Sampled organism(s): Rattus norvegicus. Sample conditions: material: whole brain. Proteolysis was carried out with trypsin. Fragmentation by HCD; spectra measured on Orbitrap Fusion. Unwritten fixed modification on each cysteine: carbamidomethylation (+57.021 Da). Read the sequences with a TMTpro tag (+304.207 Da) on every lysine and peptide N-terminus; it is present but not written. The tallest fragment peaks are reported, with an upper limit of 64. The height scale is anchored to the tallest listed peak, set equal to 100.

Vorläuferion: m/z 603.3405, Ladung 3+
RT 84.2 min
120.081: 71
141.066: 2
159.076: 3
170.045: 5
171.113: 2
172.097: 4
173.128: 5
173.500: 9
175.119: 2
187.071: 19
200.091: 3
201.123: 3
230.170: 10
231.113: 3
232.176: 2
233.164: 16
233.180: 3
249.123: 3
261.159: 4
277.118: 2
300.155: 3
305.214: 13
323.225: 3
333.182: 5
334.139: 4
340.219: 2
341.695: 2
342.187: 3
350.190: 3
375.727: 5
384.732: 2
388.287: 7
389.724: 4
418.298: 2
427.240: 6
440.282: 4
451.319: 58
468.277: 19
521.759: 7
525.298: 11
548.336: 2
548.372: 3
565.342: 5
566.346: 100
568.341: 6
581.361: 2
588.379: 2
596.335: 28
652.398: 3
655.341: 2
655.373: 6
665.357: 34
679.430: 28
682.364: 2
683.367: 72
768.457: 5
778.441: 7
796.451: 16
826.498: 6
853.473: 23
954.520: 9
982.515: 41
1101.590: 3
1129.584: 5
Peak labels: y1 +K 451.319; y2 +D 566.346; y3 +I 679.430; y3++ 340.219; y4 +F 826.498; b1 +Y 468.277; b2 +G 525.298; b3 +A 596.335; b4 +S 683.367; b5 +I 796.451; b6 +G 853.473; b7 +E 982.515; b8 +F 1129.584; y2-H2O 548.336; b4-H2O 665.357; b5-H2O 778.441; a1 440.282; a3 568.341; a4 655.373; a5 768.457; a7 954.520; a8 1101.590; int AS-H2O 141.066; int AS 159.076; int IG 171.113; int SI-CO 173.128; int GE 187.071; int SI 201.123; int FI-CO 233.164; int EF-CO 249.123; int FI 261.159; int EF 277.118; int IGE 300.155; int GEF 334.139; Imm-F 120.081; cleaved tag 305.214
Proposed sequence: YGASIGEFIDK (confidence 0.99)
PTMs: only the fixed ones | Formula: C71[13C]14H132N14[15N]4O24 | Explained intensity: 85% | From protein: ATP synthase peripheral stalk subunit b, mitochondrial (Atp5pb, P19511) | Organism: Rattus norvegicus | Observed mass: 1807.000 Da | Residues whose order the peaks leave open: none